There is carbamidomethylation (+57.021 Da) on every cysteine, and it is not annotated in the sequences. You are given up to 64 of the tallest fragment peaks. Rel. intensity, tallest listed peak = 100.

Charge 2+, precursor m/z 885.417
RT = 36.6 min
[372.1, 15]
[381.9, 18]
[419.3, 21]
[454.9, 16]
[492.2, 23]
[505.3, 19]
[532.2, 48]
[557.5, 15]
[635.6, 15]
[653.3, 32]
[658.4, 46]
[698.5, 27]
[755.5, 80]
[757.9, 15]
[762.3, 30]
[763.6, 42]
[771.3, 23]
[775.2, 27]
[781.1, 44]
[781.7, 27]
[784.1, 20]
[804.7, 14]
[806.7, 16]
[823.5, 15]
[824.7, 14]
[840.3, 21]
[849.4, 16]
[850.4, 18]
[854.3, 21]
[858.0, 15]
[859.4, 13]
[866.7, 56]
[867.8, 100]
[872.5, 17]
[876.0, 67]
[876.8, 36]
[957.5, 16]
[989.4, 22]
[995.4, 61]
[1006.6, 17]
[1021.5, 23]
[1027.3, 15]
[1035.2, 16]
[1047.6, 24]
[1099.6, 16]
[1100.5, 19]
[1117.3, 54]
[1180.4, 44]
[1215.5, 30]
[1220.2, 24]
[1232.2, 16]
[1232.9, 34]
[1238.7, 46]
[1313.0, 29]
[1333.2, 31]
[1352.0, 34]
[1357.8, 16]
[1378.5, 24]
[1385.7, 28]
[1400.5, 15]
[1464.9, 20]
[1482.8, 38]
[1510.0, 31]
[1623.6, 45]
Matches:
#1 ASEMLNETLQDYDLK: very high, 99%
Theoretical neutral mass: 1768.8189 Da | Explained intensity: 32% | Bond coverage: 8 of 14 | Observed mass: 1768.819 Da
Labelled peaks: b4 419.3 | b5 532.2 | y5 653.3 | b7 775.2 | y6 781.1 | y13^2+ 806.7 | b8-NH3 859.4 | b9 989.4 | y8 995.4 | b10-H2O 1099.6 | b10-NH3 1100.5 | b10 1117.3 | b11-NH3 1215.5 | y10 1238.7 | y11 1352.0 | b12-NH3 1378.5 | y12 1482.8 | b14 1623.6

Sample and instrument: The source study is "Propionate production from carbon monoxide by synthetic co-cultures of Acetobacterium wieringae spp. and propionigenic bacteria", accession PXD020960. Species listed for the study: Acetobacterium wieringae and Anaerotignum neopropionicum DSM 3847. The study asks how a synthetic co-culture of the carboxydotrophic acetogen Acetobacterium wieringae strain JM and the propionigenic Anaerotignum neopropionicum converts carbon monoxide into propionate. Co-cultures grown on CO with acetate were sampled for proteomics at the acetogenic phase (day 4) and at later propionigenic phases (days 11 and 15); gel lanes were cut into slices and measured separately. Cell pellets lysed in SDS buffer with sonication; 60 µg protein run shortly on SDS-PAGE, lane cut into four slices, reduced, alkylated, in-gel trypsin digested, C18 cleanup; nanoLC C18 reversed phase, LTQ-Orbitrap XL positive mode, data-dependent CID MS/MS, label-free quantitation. Conditions of this sample: strain: Acetobacterium wieringae strain JM + Anaerotignum neopropionicum DSM 3847; material: cell pellet; treatment: carbon monoxide with 20 mM acetate; medium: basal medium with 1 mM formate, 0.1 g/L yeast extract, 20 mM acetate, CO/N2/CO2 (50:30:20) headspace; time: day 15; extract: SDS lysate, in-gel trypsin digest; fraction: gel slice 3. The digest was prepared with trypsin. Fragmentation by CID. Fragment tolerance: 0.5 m/z.